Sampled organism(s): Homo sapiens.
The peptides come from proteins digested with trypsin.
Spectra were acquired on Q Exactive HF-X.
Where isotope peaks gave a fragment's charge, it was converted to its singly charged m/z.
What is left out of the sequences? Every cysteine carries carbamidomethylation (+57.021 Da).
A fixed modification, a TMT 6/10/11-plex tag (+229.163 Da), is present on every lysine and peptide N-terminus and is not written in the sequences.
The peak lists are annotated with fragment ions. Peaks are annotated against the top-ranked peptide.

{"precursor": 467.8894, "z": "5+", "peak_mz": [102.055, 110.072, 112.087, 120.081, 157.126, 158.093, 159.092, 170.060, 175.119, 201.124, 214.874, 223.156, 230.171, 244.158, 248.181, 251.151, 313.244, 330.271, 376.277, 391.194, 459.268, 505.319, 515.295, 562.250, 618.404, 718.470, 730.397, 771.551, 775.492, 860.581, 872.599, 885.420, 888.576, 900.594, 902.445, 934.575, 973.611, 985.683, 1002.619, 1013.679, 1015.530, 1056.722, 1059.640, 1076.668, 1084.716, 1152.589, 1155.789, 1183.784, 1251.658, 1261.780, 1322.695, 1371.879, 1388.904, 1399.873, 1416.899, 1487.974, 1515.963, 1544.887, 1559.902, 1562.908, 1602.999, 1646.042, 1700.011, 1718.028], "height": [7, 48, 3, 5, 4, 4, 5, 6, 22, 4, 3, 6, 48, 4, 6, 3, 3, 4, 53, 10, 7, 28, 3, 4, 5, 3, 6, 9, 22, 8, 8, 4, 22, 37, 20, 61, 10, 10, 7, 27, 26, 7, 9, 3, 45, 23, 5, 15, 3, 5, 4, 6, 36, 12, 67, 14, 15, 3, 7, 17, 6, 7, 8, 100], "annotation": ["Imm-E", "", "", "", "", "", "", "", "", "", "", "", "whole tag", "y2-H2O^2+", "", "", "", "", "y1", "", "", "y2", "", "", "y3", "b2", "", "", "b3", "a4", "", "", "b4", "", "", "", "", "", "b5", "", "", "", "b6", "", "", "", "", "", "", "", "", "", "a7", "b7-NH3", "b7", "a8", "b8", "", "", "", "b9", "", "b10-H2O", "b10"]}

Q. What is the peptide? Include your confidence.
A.
* MKGLNGKVSDLEK [99%]